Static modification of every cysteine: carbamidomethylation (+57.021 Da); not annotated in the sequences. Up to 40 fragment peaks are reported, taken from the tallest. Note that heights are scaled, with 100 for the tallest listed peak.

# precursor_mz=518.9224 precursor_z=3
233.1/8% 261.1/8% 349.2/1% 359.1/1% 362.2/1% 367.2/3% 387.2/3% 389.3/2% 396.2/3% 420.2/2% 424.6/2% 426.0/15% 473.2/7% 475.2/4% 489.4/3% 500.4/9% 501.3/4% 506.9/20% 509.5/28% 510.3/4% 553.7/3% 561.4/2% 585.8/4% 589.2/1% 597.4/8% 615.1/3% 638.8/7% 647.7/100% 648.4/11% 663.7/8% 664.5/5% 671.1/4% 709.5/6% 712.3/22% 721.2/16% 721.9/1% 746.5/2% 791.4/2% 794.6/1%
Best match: LFTSESVTEGHPDK(+8), confident
Mods: a heavy SILAC label on K14
Monoisotopic mass: 1553.7453 Da
Precursor mass error: +0.0 ppm
Explained intensity: 57%
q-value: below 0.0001
Protein match: S-adenosylmethionine synthase (metK, A6QHX0)
Position in protein: 7-20
Species: Staphylococcus aureus
Residues whose order the peaks leave open: E5-V7, T8-E9, G10-H11, P12-K14
Matched peaks: 233.1 [a2]; 261.1 [b2]; 367.2 [y3]; 387.2 [y7-H2O^2]; 396.2 [y7^2]; 553.7 [y10^2]; 561.4 [y5]; 585.8 [b11-H2O^2]; 597.4 [y11^2]; 638.8 [y12-H2O^2]; 647.7 [y12^2]; 712.3 [y13-H2O^2]; 721.2 [y13^2]; 791.4 [y7]

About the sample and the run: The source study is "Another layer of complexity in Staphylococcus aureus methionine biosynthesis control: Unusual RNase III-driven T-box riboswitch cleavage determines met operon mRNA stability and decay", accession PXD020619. The sample was obtained from Staphylococcus aureus subsp. aureus str. Newman. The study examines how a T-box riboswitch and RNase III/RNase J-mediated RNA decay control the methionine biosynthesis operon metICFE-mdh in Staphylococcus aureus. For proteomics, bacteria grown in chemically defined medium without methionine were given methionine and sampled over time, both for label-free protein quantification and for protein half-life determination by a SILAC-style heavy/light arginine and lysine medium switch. The digestion used trypsin. Fragment m/z values are accurate only to about 0.5.